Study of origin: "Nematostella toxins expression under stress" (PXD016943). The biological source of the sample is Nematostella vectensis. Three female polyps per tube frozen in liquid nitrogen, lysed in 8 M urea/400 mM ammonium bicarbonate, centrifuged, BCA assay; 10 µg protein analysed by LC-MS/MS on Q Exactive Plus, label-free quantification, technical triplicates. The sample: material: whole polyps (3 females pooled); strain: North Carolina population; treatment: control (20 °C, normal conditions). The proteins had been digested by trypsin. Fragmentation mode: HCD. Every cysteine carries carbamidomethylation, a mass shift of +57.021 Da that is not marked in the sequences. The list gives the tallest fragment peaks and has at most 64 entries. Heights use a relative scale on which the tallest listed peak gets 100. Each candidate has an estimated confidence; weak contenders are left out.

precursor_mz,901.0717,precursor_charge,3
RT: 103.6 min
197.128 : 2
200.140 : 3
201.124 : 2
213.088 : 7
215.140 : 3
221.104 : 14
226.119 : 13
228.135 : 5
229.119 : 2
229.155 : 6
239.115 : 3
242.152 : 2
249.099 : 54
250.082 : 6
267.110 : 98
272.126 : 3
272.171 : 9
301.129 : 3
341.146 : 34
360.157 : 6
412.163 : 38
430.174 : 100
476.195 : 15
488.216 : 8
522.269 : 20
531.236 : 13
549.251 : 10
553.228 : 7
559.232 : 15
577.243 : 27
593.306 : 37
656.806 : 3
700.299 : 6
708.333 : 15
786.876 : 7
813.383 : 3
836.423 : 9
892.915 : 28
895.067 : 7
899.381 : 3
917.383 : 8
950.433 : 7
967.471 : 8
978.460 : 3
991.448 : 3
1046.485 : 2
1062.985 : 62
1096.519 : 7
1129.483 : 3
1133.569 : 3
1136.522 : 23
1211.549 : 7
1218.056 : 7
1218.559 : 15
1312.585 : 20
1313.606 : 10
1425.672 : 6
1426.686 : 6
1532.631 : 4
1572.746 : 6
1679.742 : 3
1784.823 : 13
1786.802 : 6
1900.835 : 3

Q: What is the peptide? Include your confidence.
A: EHYFPQDPDFITDEMKDAPSYR (prob. 0.99)

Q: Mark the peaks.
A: 522.27 y(4)+; 593.31 y(5)+; 708.33 y(6)+; 836.42 y(7)+; 967.47 y(8)+; 1096.52 y(9)+; 1211.55 y(10)+; 1312.59 y(11)+; 1425.67 y(12)+; 1572.75 y(13)+; 786.88 y(13)++; 1784.82 y(15)+; 892.92 y(15)++; 950.43 y(16)++; 1062.99 y(18)++; 1136.52 y(19)++; 1218.06 y(20)++; 267.11 b(2)+; 430.17 b(3)+; 577.24 b(4)+; 917.38 b(7)+; 249.10 b(2)-H2O+; 412.16 b(3)-H2O+; 559.23 b(4)-H2O+; 239.12 a(2)+; 549.25 a(4)+; 895.07 prec-H2O+++; 197.13 IT-H2O internal; 213.09 DP internal; 215.14 IT internal; 226.12 PQ internal; 301.13 HY internal; 341.15 PQD internal; 360.16 PDF internal; 488.22 FPQD internal; 553.23 PQDPD internal; 700.30 PQDPDF internal; 1218.56 y(20)++ isotope; 1426.69 y(12)+ isotope

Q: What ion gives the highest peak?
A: m/z 430.174 is b(3)+: the first 3 residues (EHY), charge 1+.

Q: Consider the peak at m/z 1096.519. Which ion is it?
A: The identity of the m/z 1096.519 peak is y(9)+: the last 9 residues (EMKDAPSYR), charge 1+.